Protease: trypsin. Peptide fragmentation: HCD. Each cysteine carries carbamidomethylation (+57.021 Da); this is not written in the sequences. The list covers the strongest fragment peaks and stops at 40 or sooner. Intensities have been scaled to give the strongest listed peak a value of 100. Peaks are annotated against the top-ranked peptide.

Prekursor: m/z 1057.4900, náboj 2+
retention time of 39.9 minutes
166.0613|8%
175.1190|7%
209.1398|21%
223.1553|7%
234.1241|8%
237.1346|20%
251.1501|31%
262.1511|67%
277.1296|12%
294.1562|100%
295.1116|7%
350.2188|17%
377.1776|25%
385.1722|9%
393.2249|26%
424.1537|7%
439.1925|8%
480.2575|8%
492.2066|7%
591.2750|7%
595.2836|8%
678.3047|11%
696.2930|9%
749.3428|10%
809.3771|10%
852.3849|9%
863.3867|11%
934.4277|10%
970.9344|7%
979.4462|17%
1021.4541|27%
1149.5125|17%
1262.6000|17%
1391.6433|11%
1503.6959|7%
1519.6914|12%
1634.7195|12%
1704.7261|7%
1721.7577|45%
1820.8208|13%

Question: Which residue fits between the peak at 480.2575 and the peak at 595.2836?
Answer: The residue matching the gap of 115.0261 is aspartate (D), residue mass 115.0269.

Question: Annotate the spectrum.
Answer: {"175.1190": "y1+", "209.1398": "internal HV-CO", "237.1346": "internal HV", "262.1511": "y2+", "294.1562": "b2+", "377.1776": "y3+", "393.2249": "b3+", "439.1925": "internal HVSD", "480.2575": "b4+", "492.2066": "y4+", "591.2750": "y5+", "595.2836": "b5+", "678.3047": "y6+", "749.3428": "y7+", "852.3849": "b7+", "863.3867": "y8+", "934.4277": "y9+", "970.9344": "y18-NH3++", "979.4462": "y18++", "1021.4541": "y10+", "1149.5125": "y11+", "1262.6000": "y12+", "1391.6433": "y13+", "1519.6914": "y14+", "1634.7195": "y15+", "1704.7261": "y16-NH3+", "1721.7577": "y16+", "1820.8208": "y17+"}

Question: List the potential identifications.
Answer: {"(carb)-IHVSDQELQSANASVDDSR": "firm, 99%"}

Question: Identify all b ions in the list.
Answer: b2, b3, b4, b5 and b7.

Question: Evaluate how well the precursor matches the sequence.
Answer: The expected m/z is 1057.4909, making the error -0.8 ppm.